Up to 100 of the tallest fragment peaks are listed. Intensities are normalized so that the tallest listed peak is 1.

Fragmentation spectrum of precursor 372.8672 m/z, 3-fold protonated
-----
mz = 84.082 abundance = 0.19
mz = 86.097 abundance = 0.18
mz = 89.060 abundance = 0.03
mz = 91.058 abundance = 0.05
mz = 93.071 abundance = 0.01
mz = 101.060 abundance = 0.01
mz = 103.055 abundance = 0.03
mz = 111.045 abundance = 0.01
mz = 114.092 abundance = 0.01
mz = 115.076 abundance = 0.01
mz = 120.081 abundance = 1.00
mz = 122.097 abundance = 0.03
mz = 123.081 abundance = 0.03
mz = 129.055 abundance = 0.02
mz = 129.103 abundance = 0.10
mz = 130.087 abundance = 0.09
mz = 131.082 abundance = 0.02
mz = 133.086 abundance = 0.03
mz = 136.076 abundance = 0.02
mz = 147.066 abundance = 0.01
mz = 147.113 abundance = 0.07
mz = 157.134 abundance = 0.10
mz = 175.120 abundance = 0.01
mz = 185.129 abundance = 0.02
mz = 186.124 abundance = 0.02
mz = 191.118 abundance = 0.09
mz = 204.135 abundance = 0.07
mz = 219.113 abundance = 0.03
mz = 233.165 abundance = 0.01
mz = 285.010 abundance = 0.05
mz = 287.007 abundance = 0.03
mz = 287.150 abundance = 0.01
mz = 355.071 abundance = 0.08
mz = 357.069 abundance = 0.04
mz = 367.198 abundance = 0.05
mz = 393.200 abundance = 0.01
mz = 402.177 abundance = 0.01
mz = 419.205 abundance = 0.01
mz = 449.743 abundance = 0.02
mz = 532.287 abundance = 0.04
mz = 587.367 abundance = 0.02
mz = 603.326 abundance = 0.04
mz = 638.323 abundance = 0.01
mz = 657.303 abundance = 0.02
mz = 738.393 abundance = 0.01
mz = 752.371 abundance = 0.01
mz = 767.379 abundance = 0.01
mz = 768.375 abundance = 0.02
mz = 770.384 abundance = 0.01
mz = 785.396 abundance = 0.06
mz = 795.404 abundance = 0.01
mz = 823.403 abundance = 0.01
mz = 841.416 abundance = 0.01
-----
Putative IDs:
* FALFRDYGK, 0.99
Chemical formula: C54H77N13O13
Calculated mass: 1115.5764 Da
Matched intensity: 75%
Bonds covered: 6 of 8
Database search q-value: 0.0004
Protein: DUF4398 domain-containing protein (NITMOv2_0279, A0A0K2G6Y9)
Protein's organism: Nitrospira moscoviensis
Precursor neutral mass: 1115.580 Da
Order taken from the database: F1-A2, R5-D6
Annotation: 147.113 (y1); 204.135 (y2); 367.198 (y3); 638.323 (y5); 785.396 (y6); 393.200 (y6^2); 449.743 (y7^2); 219.113 (b2); 129.103 (y1-H2O); 130.087 (y1-NH3); 186.124 (y2-H2O); 767.379 (y6-H2O); 768.375 (y6-NH3); 191.118 (a2); 157.134 (AL-CO internal); 185.129 (AL internal); 419.205 (FRD internal); 532.287 (LFRD internal); 84.082 (imm. K-NH3); 86.097 (imm. L/I); 120.081 (imm. F); 136.076 (imm. Y)

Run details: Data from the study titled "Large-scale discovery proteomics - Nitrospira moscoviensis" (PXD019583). The biological material was derived from Nitrospira moscoviensis. The protease used was trypsin. The mass spectrometer was Q Exactive.